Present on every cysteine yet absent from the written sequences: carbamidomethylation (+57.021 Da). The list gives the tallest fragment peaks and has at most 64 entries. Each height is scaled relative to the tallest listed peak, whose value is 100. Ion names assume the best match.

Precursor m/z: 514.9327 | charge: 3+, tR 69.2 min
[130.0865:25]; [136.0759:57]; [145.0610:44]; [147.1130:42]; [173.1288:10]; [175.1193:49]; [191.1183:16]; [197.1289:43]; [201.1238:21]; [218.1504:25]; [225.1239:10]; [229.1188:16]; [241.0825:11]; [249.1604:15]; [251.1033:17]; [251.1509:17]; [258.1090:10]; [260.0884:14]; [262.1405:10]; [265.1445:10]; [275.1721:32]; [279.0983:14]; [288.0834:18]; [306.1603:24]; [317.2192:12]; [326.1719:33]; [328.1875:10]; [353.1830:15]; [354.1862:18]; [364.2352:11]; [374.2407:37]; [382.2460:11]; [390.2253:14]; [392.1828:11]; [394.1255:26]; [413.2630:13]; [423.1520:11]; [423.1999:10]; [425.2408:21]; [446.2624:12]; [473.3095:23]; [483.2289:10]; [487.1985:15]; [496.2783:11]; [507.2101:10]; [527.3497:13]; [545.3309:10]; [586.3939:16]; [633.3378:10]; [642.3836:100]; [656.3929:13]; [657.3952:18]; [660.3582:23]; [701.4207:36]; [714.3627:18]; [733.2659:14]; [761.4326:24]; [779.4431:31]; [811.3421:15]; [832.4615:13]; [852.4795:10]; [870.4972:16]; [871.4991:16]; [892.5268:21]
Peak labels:
* 147.1130 = y1
* 218.1504 = y2
* 317.2192 = y3
* 446.2624 = y4
* 545.3309 = y5
* 642.3836 = y6
* 779.4431 = y7
* 390.2253 = y7^2
* 892.5268 = y8
* 145.0610 = b2
* 260.0884 = b3
* 130.0865 = y1-NH3
* 201.1238 = y2-NH3
* 761.4326 = y7-H2O
* 288.0834 = int. GDD
* 326.1719 = int. PVE
* 328.1875 = int. VEV
* 364.2352 = int. IIH
* 392.1828 = int. DYI
* 394.1255 = int. DDY
* 425.2408 = int. PVEV
* 496.2783 = int. PVEVA
* 507.2101 = int. DDYI
* 136.0759 = immonium Y
Top candidate: SGDDYIIHPVEVAK - confident, 99%
Error: +2.4 ppm; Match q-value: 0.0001; Protein match: RelA/SpoT family protein (relA, D5RBD6); Species: Fusobacterium nucleatum

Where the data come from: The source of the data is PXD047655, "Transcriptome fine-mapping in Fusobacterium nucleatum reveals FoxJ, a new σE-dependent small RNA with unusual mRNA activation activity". The sample was sourced from Fusobacterium nucleatum subsp. nucleatum ATCC 23726. Experimental condition: strain: ATCC 23726; material: cells; genome: NZ_CP028109.1. Peptides were generated by digestion with trypsin. The instrument in this experiment was Orbitrap Fusion; ions were fragmented by HCD.